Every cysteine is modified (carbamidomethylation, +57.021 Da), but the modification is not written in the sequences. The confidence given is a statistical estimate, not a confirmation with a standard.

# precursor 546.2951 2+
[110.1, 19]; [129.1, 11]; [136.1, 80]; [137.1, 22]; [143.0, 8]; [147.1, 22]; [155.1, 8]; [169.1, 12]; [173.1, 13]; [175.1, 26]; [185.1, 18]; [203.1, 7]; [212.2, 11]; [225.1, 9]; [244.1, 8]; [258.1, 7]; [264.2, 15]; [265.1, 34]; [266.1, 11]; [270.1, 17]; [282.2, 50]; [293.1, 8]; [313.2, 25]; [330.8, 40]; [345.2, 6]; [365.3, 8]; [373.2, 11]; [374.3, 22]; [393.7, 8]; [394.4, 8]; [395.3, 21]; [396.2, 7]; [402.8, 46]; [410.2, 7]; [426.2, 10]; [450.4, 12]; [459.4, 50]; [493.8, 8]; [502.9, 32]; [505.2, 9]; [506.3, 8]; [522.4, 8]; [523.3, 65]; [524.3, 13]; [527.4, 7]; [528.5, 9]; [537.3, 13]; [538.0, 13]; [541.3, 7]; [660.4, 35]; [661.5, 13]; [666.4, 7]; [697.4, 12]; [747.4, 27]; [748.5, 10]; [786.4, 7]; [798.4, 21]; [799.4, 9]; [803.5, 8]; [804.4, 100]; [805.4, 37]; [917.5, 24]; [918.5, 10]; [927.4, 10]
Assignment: SSLGSHQLPR(+10)
Conf.: confident
Mods: a heavy SILAC label on R10
Chemical formula: C39[13C]6H76N12[15N]4O15
Calculated monoisotopic mass: 1090.5759 Da
Precursor mass error: -0.2 ppm
Matched intensity: 64%
Bond coverage: 9 of 9
Species: Homo sapiens
Neutral mass: 1090.576 Da
Order taken from the database: none
Ions assigned: 110.1 (imm H), 147.1 (a2), 175.1 (b2), 185.1 (y1), 264.2 (y2-H2O), 270.1 (b3-H2O), 282.2 (y2), 330.8 (y5 2+), 345.2 (b4), 365.3 (y6-H2O 2+), 374.3 (y6 2+), 395.3 (y3), 396.2 (y3 isotope), 402.8 (y7 2+), 459.4 (y8 2+), 502.9 (y9 2+), 505.2 (y4-H2O), 523.3 (y4), 524.3 (y4 isotope), 537.3 (precursor-H2O 2+), 541.3 (a6), 660.4 (y5), 661.5 (y5 isotope), 697.4 (b7), 747.4 (y6), 748.5 (y6 isotope), 786.4 (y7-H2O), 804.4 (y7), 805.4 (y7 isotope), 917.5 (y8), 918.5 (y8 isotope)

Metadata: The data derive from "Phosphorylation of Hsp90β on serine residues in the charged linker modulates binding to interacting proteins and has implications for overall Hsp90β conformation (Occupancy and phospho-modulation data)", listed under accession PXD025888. Species of origin: Homo sapiens. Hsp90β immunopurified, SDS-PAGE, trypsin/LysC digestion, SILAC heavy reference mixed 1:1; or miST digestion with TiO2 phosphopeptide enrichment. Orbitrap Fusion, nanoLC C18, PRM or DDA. The instrument in this experiment was Orbitrap Fusion. MS2 resolution: low (0.5 m/z tolerance).